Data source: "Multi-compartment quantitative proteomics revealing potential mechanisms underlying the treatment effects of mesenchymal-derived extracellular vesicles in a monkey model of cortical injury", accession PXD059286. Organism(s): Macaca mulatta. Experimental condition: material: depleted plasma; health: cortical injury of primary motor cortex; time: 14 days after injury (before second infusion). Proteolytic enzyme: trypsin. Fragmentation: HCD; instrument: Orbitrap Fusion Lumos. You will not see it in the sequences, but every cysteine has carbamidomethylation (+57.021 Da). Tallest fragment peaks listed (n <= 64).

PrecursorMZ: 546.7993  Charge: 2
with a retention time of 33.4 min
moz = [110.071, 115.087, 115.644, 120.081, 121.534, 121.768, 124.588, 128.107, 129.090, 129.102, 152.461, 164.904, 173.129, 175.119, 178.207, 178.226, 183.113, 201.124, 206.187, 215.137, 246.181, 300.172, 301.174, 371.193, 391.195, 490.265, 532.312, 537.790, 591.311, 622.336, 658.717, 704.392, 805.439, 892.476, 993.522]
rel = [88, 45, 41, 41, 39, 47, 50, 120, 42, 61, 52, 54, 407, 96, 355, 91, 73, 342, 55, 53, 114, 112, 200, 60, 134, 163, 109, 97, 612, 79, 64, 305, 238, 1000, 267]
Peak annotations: 175.119 y1 +R | 391.195 y3 +SE | 490.265 y4 +V | 591.311 y5 +T | 704.392 y6 +L | 805.439 y7 +T | 892.476 y8 +S | 993.522 y9 +T | 201.124 b2 +VT | 183.113 b2-H2O | 371.193 b4-H2O | 173.129 a2 | 537.790 parent-H2O++
Best match: VTSTLTVSER - 99%
Modified residues: none | Molecular formula: C45H81N13O18 | Calculated mass: 1091.5823 Da | Cleavages seen: 8 of 9 | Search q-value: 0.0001 | Observed mass: 1091.584 Da | Stretches of unproven order: S8-E9